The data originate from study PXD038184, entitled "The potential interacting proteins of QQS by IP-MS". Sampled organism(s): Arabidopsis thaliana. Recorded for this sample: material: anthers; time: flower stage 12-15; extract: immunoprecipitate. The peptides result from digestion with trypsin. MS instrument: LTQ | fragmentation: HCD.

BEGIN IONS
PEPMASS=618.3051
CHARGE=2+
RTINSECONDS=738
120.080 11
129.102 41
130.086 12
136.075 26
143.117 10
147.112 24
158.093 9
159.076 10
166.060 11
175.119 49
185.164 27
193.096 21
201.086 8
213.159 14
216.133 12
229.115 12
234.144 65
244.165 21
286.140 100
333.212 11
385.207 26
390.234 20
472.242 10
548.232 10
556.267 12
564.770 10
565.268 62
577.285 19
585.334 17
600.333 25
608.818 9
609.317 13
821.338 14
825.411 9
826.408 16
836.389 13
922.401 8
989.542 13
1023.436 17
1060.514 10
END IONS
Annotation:
| m/z | ion |
|---|---|
| 147.112 | y(1) +K |
| 548.232 | y(5) |
| 821.338 | y(7) +C[+71.0371]V |
| 922.401 | y(8) +T |
| 1023.436 | y(9) +T |
| 213.159 | b(2) +IV |
| 129.102 | y(1)-H2O |
| 130.086 | y(1)-NH3 |
| 185.164 | a(2) |
Best hit: IVTTC[+71.0371]VDDNGK
Assignment confidence: toss-up
Precursor neutral mass: 1234.596 Da